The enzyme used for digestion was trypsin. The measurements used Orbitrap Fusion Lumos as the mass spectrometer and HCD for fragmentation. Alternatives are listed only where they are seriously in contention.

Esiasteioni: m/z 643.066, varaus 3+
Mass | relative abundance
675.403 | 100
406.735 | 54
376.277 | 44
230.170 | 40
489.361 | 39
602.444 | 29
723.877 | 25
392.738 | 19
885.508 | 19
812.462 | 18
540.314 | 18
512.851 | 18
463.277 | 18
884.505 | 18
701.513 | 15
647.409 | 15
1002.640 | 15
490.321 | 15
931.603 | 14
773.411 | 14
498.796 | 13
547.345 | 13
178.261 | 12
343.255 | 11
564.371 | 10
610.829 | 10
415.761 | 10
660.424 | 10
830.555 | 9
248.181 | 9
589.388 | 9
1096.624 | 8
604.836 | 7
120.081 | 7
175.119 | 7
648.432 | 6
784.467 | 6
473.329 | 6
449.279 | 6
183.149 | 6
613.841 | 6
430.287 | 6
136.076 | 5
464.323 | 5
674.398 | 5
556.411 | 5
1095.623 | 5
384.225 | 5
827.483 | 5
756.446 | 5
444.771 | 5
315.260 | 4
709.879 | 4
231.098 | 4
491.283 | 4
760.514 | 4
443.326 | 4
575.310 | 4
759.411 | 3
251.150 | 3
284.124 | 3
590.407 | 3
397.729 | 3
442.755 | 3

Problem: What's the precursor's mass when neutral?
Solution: Applying (m/z − 1.00728) × 3 yields 1926.176 Da.

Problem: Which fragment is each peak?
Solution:
m/z 376.277: y1
m/z 489.361: y2
m/z 602.444: y3
m/z 701.513: y4
m/z 830.555: y5
m/z 931.603: y6
m/z 1002.640: y7
m/z 343.255: b1
m/z 490.321: b2
m/z 547.345: b3
m/z 675.403: b4
m/z 812.462: b5
m/z 406.735: b5^2+
m/z 463.277: b6^2+
m/z 498.796: b7^2+
m/z 613.841: b9^2+
m/z 397.729: b5-H2O^2+
m/z 540.314: b8-H2O^2+
m/z 604.836: b9-H2O^2+
m/z 315.260: a1
m/z 647.409: a4
m/z 784.467: a5
m/z 231.098: int(TE)
m/z 251.150: int(HL)
m/z 120.081: immonium F
m/z 230.170: cleaved tag

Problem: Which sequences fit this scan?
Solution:
* (+229.16)-LFGQHLATEVILK(+229.16), near certain